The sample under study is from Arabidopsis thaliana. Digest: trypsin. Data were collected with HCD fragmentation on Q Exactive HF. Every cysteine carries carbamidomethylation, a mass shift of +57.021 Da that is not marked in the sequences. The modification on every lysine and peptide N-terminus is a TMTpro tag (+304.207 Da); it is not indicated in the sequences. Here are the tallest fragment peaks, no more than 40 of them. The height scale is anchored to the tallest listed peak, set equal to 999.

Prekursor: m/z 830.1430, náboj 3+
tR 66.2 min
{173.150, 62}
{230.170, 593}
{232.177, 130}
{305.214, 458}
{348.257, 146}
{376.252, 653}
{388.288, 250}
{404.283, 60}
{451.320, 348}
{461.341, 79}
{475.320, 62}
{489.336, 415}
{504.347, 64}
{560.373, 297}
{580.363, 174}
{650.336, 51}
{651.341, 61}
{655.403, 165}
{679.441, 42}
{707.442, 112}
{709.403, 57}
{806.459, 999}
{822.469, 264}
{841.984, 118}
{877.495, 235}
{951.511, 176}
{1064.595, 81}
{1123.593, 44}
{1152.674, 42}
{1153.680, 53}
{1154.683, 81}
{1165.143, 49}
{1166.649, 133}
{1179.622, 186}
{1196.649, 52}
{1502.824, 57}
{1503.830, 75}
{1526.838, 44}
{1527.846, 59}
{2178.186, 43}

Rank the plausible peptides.
  AIAFDEIDKAPEEK (99%)

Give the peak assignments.
y(1) 451.32; y(2) 580.36; y(3) 709.40; y(4) 806.46; y(5) 877.50; y(6) 2+ 655.40; b(1) 376.25; b(2) 489.34; b(3) 560.37; b(4) 707.44; b(5) 822.47; b(6) 951.51; b(7) 1064.60; b(8) 1179.62; b(10) 2+ 841.98; a(1) 348.26; a(2) 461.34; internal KA 504.35; tag ion 305.21

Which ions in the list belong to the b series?
b1, b2, b3, b4, b5, b6, b7, b8 and b10.